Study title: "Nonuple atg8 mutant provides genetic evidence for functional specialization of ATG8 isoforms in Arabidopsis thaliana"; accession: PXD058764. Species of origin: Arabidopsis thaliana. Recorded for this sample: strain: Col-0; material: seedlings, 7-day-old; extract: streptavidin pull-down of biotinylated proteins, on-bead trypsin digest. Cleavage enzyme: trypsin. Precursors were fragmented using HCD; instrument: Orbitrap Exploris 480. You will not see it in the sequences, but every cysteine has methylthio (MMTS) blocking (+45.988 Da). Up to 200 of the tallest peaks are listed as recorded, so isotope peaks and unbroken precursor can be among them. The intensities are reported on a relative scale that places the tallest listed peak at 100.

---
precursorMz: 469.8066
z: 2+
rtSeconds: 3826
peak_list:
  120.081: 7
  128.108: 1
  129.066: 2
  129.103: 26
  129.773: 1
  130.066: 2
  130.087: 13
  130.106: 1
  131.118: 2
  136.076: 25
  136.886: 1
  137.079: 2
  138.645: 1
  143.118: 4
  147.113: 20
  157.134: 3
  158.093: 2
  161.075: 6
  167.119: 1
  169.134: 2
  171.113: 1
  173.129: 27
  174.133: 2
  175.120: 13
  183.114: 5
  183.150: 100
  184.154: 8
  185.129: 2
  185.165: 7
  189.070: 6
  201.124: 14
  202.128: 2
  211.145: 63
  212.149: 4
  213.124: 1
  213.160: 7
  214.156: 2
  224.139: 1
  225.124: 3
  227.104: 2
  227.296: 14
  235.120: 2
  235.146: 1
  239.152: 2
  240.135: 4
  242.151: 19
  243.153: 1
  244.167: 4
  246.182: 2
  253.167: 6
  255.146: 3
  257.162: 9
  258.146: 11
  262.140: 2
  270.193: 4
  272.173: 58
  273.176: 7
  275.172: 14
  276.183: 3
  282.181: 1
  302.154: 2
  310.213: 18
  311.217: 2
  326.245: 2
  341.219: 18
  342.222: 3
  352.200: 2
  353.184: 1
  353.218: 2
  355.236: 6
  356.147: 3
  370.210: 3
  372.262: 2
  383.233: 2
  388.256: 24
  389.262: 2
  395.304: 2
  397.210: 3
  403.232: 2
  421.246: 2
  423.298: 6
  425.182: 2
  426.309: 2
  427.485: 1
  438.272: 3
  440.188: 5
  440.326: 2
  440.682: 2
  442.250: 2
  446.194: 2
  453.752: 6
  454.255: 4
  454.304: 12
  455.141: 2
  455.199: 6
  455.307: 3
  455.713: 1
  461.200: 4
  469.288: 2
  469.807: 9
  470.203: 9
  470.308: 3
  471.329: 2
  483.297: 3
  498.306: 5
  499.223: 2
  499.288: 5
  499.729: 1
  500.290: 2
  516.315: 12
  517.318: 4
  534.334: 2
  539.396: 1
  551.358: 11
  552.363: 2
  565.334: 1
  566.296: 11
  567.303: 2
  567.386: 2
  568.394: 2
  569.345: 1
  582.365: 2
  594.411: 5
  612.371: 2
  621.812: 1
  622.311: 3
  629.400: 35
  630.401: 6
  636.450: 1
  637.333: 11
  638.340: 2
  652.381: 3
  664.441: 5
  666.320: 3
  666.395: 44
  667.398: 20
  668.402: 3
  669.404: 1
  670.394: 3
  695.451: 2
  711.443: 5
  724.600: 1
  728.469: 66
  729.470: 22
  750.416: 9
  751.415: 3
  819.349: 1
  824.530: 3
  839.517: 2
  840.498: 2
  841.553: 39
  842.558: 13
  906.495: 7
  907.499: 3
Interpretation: PLVLQLQK [99%]
Molecular formula: C44H79N11O11; Share of listed intensity explained: 58%; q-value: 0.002
Labelled peaks: 147.113 y1; 275.172 y2; 388.256 y3; 516.315 y4; 629.400 y5; 728.469 y6; 841.553 y7; 211.145 b2; 310.213 b3; 423.298 b4; 551.358 b5; 664.441 b6; 129.103 y1-H2O; 130.087 y1-NH3; 257.162 y2-H2O; 258.146 y2-NH3; 498.306 y4-H2O; 499.288 y4-NH3; 612.371 y5-NH3; 711.443 y6-NH3; 824.530 y7-NH3; 534.334 b5-NH3; 183.150 a2; 395.304 a4; 636.450 a6; 469.807 prec²⁺; 185.165 internal-LV-CO; 213.160 internal-LV; 214.156 internal-LQ-CO; 242.151 internal-LQ; 326.245 internal-LVL; 341.219 internal-VLQ; 355.236 internal-LQL; 370.210 internal-QLQ; 454.304 internal-LVLQ; 483.297 internal-LQLQ; 184.154 a2+i; 212.149 b2+i; 243.153 internal-LQ+i; 311.217 b3+i; 342.222 internal-VLQ+i; 389.262 y3+i; 455.307 internal-LVLQ+i; 470.308 prec²⁺+i; 500.290 y4-NH3+i; 517.318 y4+i; 552.363 b5+i; 630.401 y5+i; 729.470 y6+i; 842.558 y7+i